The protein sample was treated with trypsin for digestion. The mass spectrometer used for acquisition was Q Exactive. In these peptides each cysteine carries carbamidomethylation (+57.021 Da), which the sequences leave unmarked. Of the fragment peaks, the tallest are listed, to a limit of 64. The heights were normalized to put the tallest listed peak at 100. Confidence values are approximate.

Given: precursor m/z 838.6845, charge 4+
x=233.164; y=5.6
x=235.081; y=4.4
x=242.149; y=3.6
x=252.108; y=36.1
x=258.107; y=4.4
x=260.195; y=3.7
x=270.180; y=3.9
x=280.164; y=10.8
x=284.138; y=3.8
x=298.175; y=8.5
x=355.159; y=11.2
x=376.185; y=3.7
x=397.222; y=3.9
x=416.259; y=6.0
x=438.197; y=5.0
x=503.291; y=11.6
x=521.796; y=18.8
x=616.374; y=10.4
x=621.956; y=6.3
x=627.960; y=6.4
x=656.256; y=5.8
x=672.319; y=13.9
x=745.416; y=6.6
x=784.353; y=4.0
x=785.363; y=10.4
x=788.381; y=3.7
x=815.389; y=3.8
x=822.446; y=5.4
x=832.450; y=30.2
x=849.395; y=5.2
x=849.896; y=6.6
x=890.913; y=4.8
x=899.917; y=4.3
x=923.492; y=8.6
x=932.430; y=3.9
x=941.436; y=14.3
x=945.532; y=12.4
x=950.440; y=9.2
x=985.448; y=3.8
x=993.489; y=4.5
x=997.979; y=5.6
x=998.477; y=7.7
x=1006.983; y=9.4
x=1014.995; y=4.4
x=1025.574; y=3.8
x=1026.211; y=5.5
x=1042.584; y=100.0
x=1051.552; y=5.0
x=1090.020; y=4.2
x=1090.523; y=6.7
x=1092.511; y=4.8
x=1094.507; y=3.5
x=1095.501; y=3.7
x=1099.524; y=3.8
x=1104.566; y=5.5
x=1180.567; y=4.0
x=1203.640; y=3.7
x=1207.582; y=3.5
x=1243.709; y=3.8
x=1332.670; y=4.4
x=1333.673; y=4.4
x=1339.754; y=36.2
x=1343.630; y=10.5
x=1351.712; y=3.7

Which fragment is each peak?
416.259 [y3 +IQR]; 503.291 [y4 +S]; 616.374 [y5 +L]; 745.416 [y6 +E]; 832.450 [y7 +S]; 945.532 [y8 +L]; 1042.584 [y9 +P]; 521.796 [y9^2]; 1339.754 [y12 +PSI]; 252.108 [b2 +HN]; 656.256 [b5 +PCF]; 784.353 [b6 +K]; 1180.567 [b9 +PWL]; 1343.630 [b10 +Y]; 672.319 [b10^2]; 785.363 [b12^2 +PE]; 849.395 [b13^2 +Q]; 899.917 [b14^2 +T]; 950.440 [b15^2 +T]; 1006.983 [b16^2 +L]; 235.081 [b2-NH3]; 890.913 [b14-H2O^2]; 941.436 [b15-H2O^2]; 997.979 [b16-H2O^2]; 998.477 [b16-NH3^2]; 1090.020 [b18-H2O^2]; 242.149 [internal-IQ]; 258.107 [internal-EQ]; 280.164 [internal-LPS-H2O]; 284.138 [internal-PW]; 298.175 [internal-LPS]; 355.159 [internal-PEQ]; 397.222 [internal-PWL]; 849.896 [b13^2 M+1]; 1090.523 [b18-H2O^2 M+1]

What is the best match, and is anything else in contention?
HNPCFKPWLYPEQTTLPSIPLSELSIQR
Assignment confidence: 99%

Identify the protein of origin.
START domain-containing protein 10 (STARD10, A0A671VT45), residues 278 to 305.

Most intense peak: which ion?
The annotation at m/z 1042.584 is y9, which stands for the last 9 residues (PLSELSIQR), charge 1+.